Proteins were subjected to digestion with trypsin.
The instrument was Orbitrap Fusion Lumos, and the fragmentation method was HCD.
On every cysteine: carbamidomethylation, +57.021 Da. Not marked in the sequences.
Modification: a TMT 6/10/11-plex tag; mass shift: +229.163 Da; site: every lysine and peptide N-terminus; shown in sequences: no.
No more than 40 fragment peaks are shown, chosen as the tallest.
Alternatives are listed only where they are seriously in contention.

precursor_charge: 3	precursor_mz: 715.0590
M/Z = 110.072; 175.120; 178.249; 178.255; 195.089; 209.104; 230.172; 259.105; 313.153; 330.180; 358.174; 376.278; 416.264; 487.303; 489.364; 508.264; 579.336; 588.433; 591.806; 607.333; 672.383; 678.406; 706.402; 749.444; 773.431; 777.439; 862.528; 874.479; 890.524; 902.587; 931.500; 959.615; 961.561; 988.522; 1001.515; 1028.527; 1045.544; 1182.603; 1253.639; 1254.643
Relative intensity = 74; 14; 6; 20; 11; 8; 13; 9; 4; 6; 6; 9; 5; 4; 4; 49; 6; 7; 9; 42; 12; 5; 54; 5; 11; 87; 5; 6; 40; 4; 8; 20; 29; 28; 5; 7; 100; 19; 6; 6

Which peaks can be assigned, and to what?
1045.544 (y12); 777.439 (b5); 110.072 (imm(H)); 706.402 (b4); 508.264 (b2); 607.333 (b3); 890.524 (b6); 961.561 (b7); 988.522 (y11); 1182.603 (y13); 175.120 (y1); 230.172 (cleaved tag); 672.383 (y7); 195.089 (int HG); 773.431 (y8); 591.806 (y13^2); 931.500 (y10); 209.104 (int AH); 1028.527 (y12-NH3); 874.479 (y9); 1254.643 (y14+i); 579.336 (a3); 1253.639 (y14); 358.174 (int TGQA); 416.264 (y4); 749.444 (a5); 678.406 (a4); 862.528 (a6); 487.303 (y5)

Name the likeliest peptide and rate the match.
YDVVALAHGGGTTGQAGALR
Conf.: 99%

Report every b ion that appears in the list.
b2, b3, b4, b5, b6 and b7.

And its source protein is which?
Small ribosomal subunit protein uS9 (rpsI, B8FW05), residues 62 to 81.

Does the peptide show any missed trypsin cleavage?
No.